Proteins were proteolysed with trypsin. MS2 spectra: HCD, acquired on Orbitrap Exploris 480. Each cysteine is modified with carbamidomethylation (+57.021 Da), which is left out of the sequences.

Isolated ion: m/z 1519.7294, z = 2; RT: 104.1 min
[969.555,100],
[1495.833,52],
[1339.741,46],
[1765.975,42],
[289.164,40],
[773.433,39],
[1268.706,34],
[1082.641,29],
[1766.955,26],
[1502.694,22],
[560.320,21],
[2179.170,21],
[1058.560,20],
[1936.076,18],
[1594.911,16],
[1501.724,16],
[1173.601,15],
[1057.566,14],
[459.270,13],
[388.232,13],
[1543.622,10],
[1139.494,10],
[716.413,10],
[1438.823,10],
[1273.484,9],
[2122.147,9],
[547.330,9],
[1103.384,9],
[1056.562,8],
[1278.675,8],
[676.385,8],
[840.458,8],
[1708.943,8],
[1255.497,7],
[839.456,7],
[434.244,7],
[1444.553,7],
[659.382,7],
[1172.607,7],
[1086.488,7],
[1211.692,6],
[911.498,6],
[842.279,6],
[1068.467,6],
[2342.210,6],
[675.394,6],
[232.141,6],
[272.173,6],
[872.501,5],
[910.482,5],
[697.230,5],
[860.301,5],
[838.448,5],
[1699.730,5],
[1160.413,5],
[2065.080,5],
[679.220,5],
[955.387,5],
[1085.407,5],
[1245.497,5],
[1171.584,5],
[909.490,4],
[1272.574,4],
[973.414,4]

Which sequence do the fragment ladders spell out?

From precursor m/z 1519.7294 and charge 2+, the neutral mass comes to 3037.444 Da.

Stepping through the y ions from the C-terminus, beginning from water plus a proton (19.018):
y2 232.141: +213.123 = tentatively G + R, or N + V, order unknown
y3 289.164: +57.023 = G
y4 388.232: +99.068 = V
y5 459.270: +71.038 = A
y6 560.320: +101.050 = T
y7 659.382: +99.062 = V
y8 716.413: +57.031 = G
y9 773.433: +57.020 = G
y10 872.501: +99.068 = V
y11 969.555: +97.054 = P
y12 1082.641: +113.086 = L/I
y13 1211.692: +129.051 = E
y14 1268.706: +57.014 = G
y15 1339.741: +71.035 = A
y16 1438.823: +99.082 = V
y17 1495.833: +57.010 = G
y18 1594.911: +99.078 = V
y19 1708.943: +114.032 = N
y20 1765.975: +57.032 = G
y22 1936.076: +170.101 = tentatively A + V, or G + L/I, order unknown
y? 2122.147: +186.071 = tentatively W, or A + D, or E + G, order unknown
y? 2179.170: +57.023 = G
Last y ion to MH+: 859.28 = a gap of unknown composition

b-ion ladder, read starting at the N-terminus, from a single proton (1.007):
b? 697.230: +696.223 = a gap of unknown composition
b? 860.301: +163.071 = Y
b? 1103.384: +243.083 = tentatively D + Q, or E + N, or G + W, order unknown
b? 1160.413: +57.029 = G
b? 1273.484: +113.071 = L/I
b? 1444.553: +171.069 = tentatively G + N, order unknown
b? 1543.622: +99.069 = V
b? 1699.730: +156.108 = tentatively R, or G + V, order unknown

So far the sequence reads {696.223}YG{186.071}GLGNVGVAGELPVGGVTAVG{213.123}, with masses in place of the unread parts. L stands for leucine or isoleucine, which have the same mass.

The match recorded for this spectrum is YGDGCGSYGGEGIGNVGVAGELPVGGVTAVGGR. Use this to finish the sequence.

696.223 Da is YGDGC[+57.0215]GS, whose residues add up to 696.217.
186.071 Da is GE, whose residues add up to 186.064.
213.123 Da is GR, whose residues add up to 213.123.
Its calculated mass is 3037.420 Da, and the precursor gives 3037.444.

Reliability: 0.99
Ions assigned:
232.141	y2
289.164	y3
388.232	y4
459.270	y5
560.320	y6
659.382	y7
679.220	b7-H2O
697.230	b7
716.413	y8
773.433	y9
842.279	b8-H2O
860.301	b8
872.501	y10
969.555	y11
1082.641	y12
1103.384	b11
1160.413	b12
1211.692	y13
1245.497	a13
1255.497	b13-H2O
1268.706	y14
1273.484	b13
1339.741	y15
1438.823	y16
1444.553	b15
1495.833	y17
1543.622	b16
1594.911	y18
1699.730	b18
1708.943	y19
1765.975	y20
1936.076	y22
2122.147	y24
2179.170	y25
2342.210	y26